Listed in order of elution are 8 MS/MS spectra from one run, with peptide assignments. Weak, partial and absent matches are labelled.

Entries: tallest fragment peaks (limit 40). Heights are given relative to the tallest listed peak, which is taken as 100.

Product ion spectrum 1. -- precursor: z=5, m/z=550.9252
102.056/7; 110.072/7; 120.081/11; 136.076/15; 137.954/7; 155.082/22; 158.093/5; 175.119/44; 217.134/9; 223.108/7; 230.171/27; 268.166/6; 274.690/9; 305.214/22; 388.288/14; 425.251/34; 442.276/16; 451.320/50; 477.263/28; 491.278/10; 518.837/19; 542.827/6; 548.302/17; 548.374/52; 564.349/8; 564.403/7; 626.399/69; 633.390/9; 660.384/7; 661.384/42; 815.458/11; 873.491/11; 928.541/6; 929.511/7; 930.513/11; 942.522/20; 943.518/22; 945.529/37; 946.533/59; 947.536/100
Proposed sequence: [TMTpro]-EGLK[TMTpro]LEETDDEK[TMTpro]K[TMTpro] - 40%; or [TMTpro]-EGLK[TMTpro]LDETEDEK[TMTpro]K[TMTpro] - 35%
Explained peaks (best match):
102.056/7 <immonium E>; 110.072/7 <unassigned>; 120.081/11 <unassigned>; 136.076/15 <unassigned>; 137.954/7 <unassigned>; 155.082/22 <unassigned>; 158.093/5 <unassigned>; 175.119/44 <unassigned>; 217.134/9 <unassigned>; 223.108/7 <unassigned>; 230.171/27 <unassigned>; 268.166/6 <unassigned>; 274.690/9 <unassigned>; 305.214/22 <cleaved tag>; 388.288/14 <unassigned>; 425.251/34 <unassigned>; 442.276/16 <unassigned>; 451.320/50 <y(1)>; 477.263/28 <unassigned>; 491.278/10 <b(2)>; 518.837/19 <b(4) 2+>; 542.827/6 <unassigned>; 548.302/17 <unassigned>; 548.374/52 <unassigned>; 564.349/8 <y(4) 2+>; 564.403/7 <unassigned>; 626.399/69 <unassigned>; 633.390/9 <unassigned>; 660.384/7 <unassigned>; 661.384/42 <unassigned>; 815.458/11 <unassigned>; 873.491/11 <unassigned>; 928.541/6 <unassigned>; 929.511/7 <unassigned>; 930.513/11 <unassigned>; 942.522/20 <unassigned>; 943.518/22 <unassigned>; 945.529/37 <unassigned>; 946.533/59 <unassigned>; 947.536/100 <unassigned>
Probable second peptide in the scan: [TMTpro]-GDALPGLR/2 at m/z 551.83, with 175.12 is y(1) | 442.28 is y(4) | 477.26 is b(2) | 548.30 is b(3) | 626.40 is y(6) | 661.38 is b(4) | 815.46 is b(6) | 928.54 is b(7)

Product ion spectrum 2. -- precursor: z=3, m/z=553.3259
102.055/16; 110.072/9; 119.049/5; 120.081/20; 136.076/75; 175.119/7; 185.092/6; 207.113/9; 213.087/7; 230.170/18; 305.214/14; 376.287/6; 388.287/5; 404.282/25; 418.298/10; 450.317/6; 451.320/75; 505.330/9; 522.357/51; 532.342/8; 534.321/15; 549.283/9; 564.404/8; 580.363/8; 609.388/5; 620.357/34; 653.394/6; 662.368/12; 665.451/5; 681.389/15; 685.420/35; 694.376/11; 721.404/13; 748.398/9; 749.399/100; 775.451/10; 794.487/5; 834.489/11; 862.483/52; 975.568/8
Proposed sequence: [TMTpro]-IM[Oxidation]EIASLEK[TMTpro] - 60%
Explained peaks:
102.055/16 <immonium E>; 110.072/9 <unassigned>; 119.049/5 <unassigned>; 120.081/20 <unassigned>; 136.076/75 <unassigned>; 175.119/7 <unassigned>; 185.092/6 <unassigned>; 207.113/9 <unassigned>; 213.087/7 <unassigned>; 230.170/18 <unassigned>; 305.214/14 <cleaved tag>; 376.287/6 <unassigned>; 388.287/5 <unassigned>; 404.282/25 <unassigned>; 418.298/10 <b(1)>; 450.317/6 <unassigned>; 451.320/75 <y(1)>; 505.330/9 <unassigned>; 522.357/51 <unassigned>; 532.342/8 <unassigned>; 534.321/15 <unassigned>; 549.283/9 <unassigned>; 564.404/8 <unassigned>; 580.363/8 <y(2)>; 609.388/5 <unassigned>; 620.357/34 <unassigned>; 653.394/6 <unassigned>; 662.368/12 <unassigned>; 665.451/5 <unassigned>; 681.389/15 <unassigned>; 685.420/35 <unassigned>; 694.376/11 <b(3)>; 721.404/13 <unassigned>; 748.398/9 <unassigned>; 749.399/100 <unassigned>; 775.451/10 <unassigned>; 794.487/5 <unassigned>; 834.489/11 <y(5)-NH3>; 862.483/52 <unassigned>; 975.568/8 <unassigned>

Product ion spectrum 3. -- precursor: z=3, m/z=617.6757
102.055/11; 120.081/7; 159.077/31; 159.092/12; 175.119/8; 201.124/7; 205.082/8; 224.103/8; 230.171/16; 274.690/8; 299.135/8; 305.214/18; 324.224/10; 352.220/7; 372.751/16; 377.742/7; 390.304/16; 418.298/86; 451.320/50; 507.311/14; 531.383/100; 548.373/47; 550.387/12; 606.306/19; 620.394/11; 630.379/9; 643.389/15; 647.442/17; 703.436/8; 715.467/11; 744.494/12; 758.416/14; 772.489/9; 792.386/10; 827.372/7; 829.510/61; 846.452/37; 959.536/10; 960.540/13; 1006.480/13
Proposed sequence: [TMTpro]-TTLTASDVDGALNLR - 90%
Modified residues: a TMTpro tag on the N-terminus | Chemical formula: C72[13C]7H136N20[15N]2O28 | Mass error: -0.9 ppm | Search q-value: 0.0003 | Residues the ladder does not order: T1-T2, T4-V8, G10-L14
Explained peaks:
102.055/11 <unassigned>; 120.081/7 <unassigned>; 159.077/31 <unassigned>; 159.092/12 <unassigned>; 175.119/8 <y(1)>; 201.124/7 <unassigned>; 205.082/8 <unassigned>; 224.103/8 <unassigned>; 230.171/16 <unassigned>; 274.690/8 <unassigned>; 299.135/8 <unassigned>; 305.214/18 <cleaved tag>; 324.224/10 <unassigned>; 352.220/7 <unassigned>; 372.751/16 <unassigned>; 377.742/7 <unassigned>; 390.304/16 <unassigned>; 418.298/86 <unassigned>; 451.320/50 <unassigned>; 507.311/14 <b(2)>; 531.383/100 <unassigned>; 548.373/47 <unassigned>; 550.387/12 <unassigned>; 606.306/19 <unassigned>; 620.394/11 <b(3)>; 630.379/9 <unassigned>; 643.389/15 <y(6)>; 647.442/17 <unassigned>; 703.436/8 <b(4)-H2O>; 715.467/11 <unassigned>; 744.494/12 <unassigned>; 758.416/14 <y(7)>; 772.489/9 <unassigned>; 792.386/10 <unassigned>; 827.372/7 <unassigned>; 829.510/61 <unassigned>; 846.452/37 <unassigned>; 959.536/10 <unassigned>; 960.540/13 <unassigned>; 1006.480/13 <unassigned>
Probable second peptide in the scan: [TMTpro]-DGEWVDVPPVK[TMTpro]/3 at m/z 617.01, with 451.32 is y(1) | 550.39 is y(2) | 606.31 is b(3) | 647.44 is y(3) | 744.49 is y(4) | 792.39 is b(4) | 1006.48 is b(6)

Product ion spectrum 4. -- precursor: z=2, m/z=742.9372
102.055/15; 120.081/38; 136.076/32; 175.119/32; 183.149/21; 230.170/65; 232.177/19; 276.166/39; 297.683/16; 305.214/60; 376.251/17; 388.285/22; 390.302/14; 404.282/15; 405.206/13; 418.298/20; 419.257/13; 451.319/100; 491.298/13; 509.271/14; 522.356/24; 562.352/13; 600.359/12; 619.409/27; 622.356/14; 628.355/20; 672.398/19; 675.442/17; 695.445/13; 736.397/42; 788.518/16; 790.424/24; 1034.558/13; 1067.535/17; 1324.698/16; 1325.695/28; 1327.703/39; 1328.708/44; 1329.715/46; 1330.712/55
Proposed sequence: [TMTpro]-AGLEDMLK[TMTpro] - 90%
Modified residues: a TMTpro tag on the N-terminus and a TMTpro tag on K8 | Chemical formula: C53[13C]14H115N11[15N]4O19S | Mass error: +2.2 ppm | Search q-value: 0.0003 | Species: Arabidopsis thaliana | Residues the ladder does not order: G2-D5, M6-L7
Explained peaks:
102.055/15 <immonium E>; 120.081/38 <unassigned>; 136.076/32 <unassigned>; 175.119/32 <unassigned>; 183.149/21 <unassigned>; 230.170/65 <unassigned>; 232.177/19 <unassigned>; 276.166/39 <unassigned>; 297.683/16 <unassigned>; 305.214/60 <cleaved tag>; 376.251/17 <b(1)>; 388.285/22 <unassigned>; 390.302/14 <unassigned>; 404.282/15 <unassigned>; 405.206/13 <unassigned>; 418.298/20 <unassigned>; 419.257/13 <unassigned>; 451.319/100 <y(1)>; 491.298/13 <unassigned>; 509.271/14 <unassigned>; 522.356/24 <unassigned>; 562.352/13 <unassigned>; 600.359/12 <unassigned>; 619.409/27 <unassigned>; 622.356/14 <unassigned>; 628.355/20 <unassigned>; 672.398/19 <unassigned>; 675.442/17 <unassigned>; 695.445/13 <y(3)>; 736.397/42 <unassigned>; 788.518/16 <unassigned>; 790.424/24 <b(5)>; 1034.558/13 <b(7)>; 1067.535/17 <unassigned>; 1324.698/16 <unassigned>; 1325.695/28 <unassigned>; 1327.703/39 <unassigned>; 1328.708/44 <unassigned>; 1329.715/46 <unassigned>; 1330.712/55 <unassigned>
Probable second peptide in the scan: [TMTpro]-ISGLIYEETR/2 at m/z 742.92, with 175.12 is y(1) | 276.17 is y(2) | 405.21 is y(3) | 562.35 is b(3) | 788.52 is b(5) | 1067.54 is y(9)

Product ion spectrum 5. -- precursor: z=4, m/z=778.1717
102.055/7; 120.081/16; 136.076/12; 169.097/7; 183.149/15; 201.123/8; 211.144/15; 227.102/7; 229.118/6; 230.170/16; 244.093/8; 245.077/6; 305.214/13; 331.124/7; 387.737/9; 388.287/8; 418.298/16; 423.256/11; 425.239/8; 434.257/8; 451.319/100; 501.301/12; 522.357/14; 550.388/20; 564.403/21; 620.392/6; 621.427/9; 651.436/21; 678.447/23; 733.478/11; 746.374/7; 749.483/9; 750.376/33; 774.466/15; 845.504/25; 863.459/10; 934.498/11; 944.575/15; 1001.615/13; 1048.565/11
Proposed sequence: [TMTpro]-IC[Carbamidomethyl]GDIAGGLSNEVPIVDESDLSLK[TMTpro] - 90%
Modified residues: a TMTpro tag on the N-terminus, carbamidomethylation on C2 and a TMTpro tag on K24 | Chemical formula: C122[13C]14H227N29[15N]4O46S | Mass error: +2.2 ppm | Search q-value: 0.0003 | Species: Arabidopsis thaliana | Residues the ladder does not order: C2-D4, G7-L21
Explained peaks:
102.055/7 <immonium E>; 120.081/16 <unassigned>; 136.076/12 <unassigned>; 169.097/7 <unassigned>; 183.149/15 <unassigned>; 201.123/8 <unassigned>; 211.144/15 <unassigned>; 227.102/7 <unassigned>; 229.118/6 <unassigned>; 230.170/16 <unassigned>; 244.093/8 <unassigned>; 245.077/6 <unassigned>; 305.214/13 <cleaved tag>; 331.124/7 <internal-SNE>; 387.737/9 <unassigned>; 388.287/8 <unassigned>; 418.298/16 <b(1)>; 423.256/11 <unassigned>; 425.239/8 <internal-PIVD>; 434.257/8 <unassigned>; 451.319/100 <y(1)>; 501.301/12 <unassigned>; 522.357/14 <unassigned>; 550.388/20 <unassigned>; 564.403/21 <y(2)>; 620.392/6 <unassigned>; 621.427/9 <unassigned>; 651.436/21 <y(3)>; 678.447/23 <unassigned>; 733.478/11 <unassigned>; 746.374/7 <unassigned>; 749.483/9 <unassigned>; 750.376/33 <b(4)>; 774.466/15 <unassigned>; 845.504/25 <unassigned>; 863.459/10 <b(5)>; 934.498/11 <b(6)>; 944.575/15 <unassigned>; 1001.615/13 <unassigned>; 1048.565/11 <unassigned>

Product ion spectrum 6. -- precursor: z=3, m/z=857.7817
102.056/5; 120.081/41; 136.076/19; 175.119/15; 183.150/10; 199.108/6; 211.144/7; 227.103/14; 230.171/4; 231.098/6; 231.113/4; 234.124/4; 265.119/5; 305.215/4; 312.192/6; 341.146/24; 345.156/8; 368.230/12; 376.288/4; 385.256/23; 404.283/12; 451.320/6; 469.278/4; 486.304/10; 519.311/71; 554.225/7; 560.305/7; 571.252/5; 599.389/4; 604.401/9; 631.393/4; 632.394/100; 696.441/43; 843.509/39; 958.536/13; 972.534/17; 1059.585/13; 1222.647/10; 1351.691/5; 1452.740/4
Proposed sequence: [TMTpro]-VDIPENFTEYTDFPITPIR - 99%
Modified residues: a TMTpro tag on the N-terminus | Chemical formula: C113[13C]7H180N24[15N]2O36 | Mass error: +0.1 ppm | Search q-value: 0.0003 | Residues the ladder does not order: P4-N6, P17-I18
Explained peaks:
102.056/5 <immonium E>; 120.081/41 <immonium F>; 136.076/19 <immonium Y>; 175.119/15 <y(1)>; 183.150/10 <internal-IP-CO>; 199.108/6 <internal-TP>; 211.144/7 <internal-IP>; 227.103/14 <internal-PE>; 230.171/4 <unassigned>; 231.098/6 <internal-TE>; 231.113/4 <unassigned>; 234.124/4 <unassigned>; 265.119/5 <internal-YT>; 305.215/4 <cleaved tag>; 312.192/6 <internal-PIT>; 341.146/24 <internal-PEN>; 345.156/8 <unassigned>; 368.230/12 <y(3)-NH3>; 376.288/4 <a(1)>; 385.256/23 <y(3)>; 404.283/12 <b(1)>; 451.320/6 <unassigned>; 469.278/4 <y(4)-NH3>; 486.304/10 <y(4)>; 519.311/71 <b(2)>; 554.225/7 <unassigned>; 560.305/7 <unassigned>; 571.252/5 <unassigned>; 599.389/4 <y(5)>; 604.401/9 <a(3)>; 631.393/4 <unassigned>; 632.394/100 <b(3)>; 696.441/43 <y(6)>; 843.509/39 <y(7)>; 958.536/13 <y(8)>; 972.534/17 <b(6)>; 1059.585/13 <y(9)>; 1222.647/10 <y(10)>; 1351.691/5 <y(11)>; 1452.740/4 <y(12)>

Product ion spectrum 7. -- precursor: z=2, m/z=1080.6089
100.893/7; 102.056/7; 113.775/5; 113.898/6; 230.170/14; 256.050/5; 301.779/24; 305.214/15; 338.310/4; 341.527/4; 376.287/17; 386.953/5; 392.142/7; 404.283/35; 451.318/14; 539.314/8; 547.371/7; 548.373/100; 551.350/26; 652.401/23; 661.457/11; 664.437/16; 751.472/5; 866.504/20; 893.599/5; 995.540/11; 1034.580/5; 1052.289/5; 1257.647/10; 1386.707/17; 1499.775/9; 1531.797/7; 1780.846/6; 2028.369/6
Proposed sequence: [TMTpro]-VFISDEFDELLPK[TMTpro] - 99%
Modified residues: a TMTpro tag on the N-terminus and a TMTpro tag on K13 | Chemical formula: C89[13C]14H160N16[15N]4O29 | Mass error: +1.0 ppm | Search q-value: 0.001 | Residues the ladder does not order: F7-D8, E9-L10
Explained peaks:
100.893/7 <unassigned>; 102.056/7 <immonium E>; 113.775/5 <unassigned>; 113.898/6 <unassigned>; 230.170/14 <unassigned>; 256.050/5 <unassigned>; 301.779/24 <unassigned>; 305.214/15 <cleaved tag>; 338.310/4 <unassigned>; 341.527/4 <unassigned>; 376.287/17 <a(1)>; 386.953/5 <unassigned>; 392.142/7 <unassigned>; 404.283/35 <b(1)>; 451.318/14 <y(1)>; 539.314/8 <unassigned>; 547.371/7 <unassigned>; 548.373/100 <y(2)>; 551.350/26 <b(2)>; 652.401/23 <unassigned>; 661.457/11 <y(3)>; 664.437/16 <b(3)>; 751.472/5 <b(4)>; 866.504/20 <b(5)>; 893.599/5 <unassigned>; 995.540/11 <b(6)>; 1034.580/5 <unassigned>; 1052.289/5 <unassigned>; 1257.647/10 <b(8)>; 1386.707/17 <unassigned>; 1499.775/9 <b(10)>; 1531.797/7 <unassigned>; 1780.846/6 <unassigned>; 2028.369/6 <unassigned>

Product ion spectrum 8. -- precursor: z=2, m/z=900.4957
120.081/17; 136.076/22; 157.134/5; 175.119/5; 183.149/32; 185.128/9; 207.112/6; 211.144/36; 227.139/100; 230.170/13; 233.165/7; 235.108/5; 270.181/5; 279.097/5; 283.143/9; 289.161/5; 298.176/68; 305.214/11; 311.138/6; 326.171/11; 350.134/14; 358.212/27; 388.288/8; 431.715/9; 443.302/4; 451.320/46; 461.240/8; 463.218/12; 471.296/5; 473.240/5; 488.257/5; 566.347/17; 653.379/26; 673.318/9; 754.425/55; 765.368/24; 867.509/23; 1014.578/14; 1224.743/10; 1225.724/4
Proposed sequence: [Acetyl]-ALAYDPLFITSDK[TMTpro] - 99%
Modified residues: acetylation on the N-terminus and a TMTpro tag on K13 | Chemical formula: C78[13C]7H131N15[15N]2O25 | Mass error: +5.0 ppm | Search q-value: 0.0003 | Residues the ladder does not order: A1-L2, D5-P6
Explained peaks:
120.081/17 <immonium F>; 136.076/22 <immonium Y>; 157.134/5 <internal-LA-CO>; 175.119/5 <unassigned>; 183.149/32 <internal-PL-CO>; 185.128/9 <internal-LA>; 207.112/6 <internal-AY-CO>; 211.144/36 <internal-PL>; 227.139/100 <b(2)>; 230.170/13 <unassigned>; 233.165/7 <unassigned>; 235.108/5 <internal-AY>; 270.181/5 <a(3)>; 279.097/5 <internal-YD>; 283.143/9 <unassigned>; 289.161/5 <unassigned>; 298.176/68 <b(3)>; 305.214/11 <cleaved tag>; 311.138/6 <unassigned>; 326.171/11 <internal-DPL>; 350.134/14 <internal-AYD>; 358.212/27 <internal-PLF>; 388.288/8 <unassigned>; 431.715/9 <unassigned>; 443.302/4 <unassigned>; 451.320/46 <y(1)>; 461.240/8 <b(4)>; 463.218/12 <internal-LAYD>; 471.296/5 <internal-PLFI>; 473.240/5 <internal-DPLF>; 488.257/5 <unassigned>; 566.347/17 <y(2)>; 653.379/26 <y(3)>; 673.318/9 <b(6)>; 754.425/55 <y(4)>; 765.368/24 <unassigned>; 867.509/23 <y(5)>; 1014.578/14 <y(6)>; 1224.743/10 <unassigned>; 1225.724/4 <unassigned>

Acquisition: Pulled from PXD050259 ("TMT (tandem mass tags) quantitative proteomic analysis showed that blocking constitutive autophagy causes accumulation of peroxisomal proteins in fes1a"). The biological source of the sample is Arabidopsis thaliana. Recorded for this sample: material: seedlings; medium: MS solid medium. The proteins had been digested by trypsin. Data were collected with HCD fragmentation on Q Exactive HF.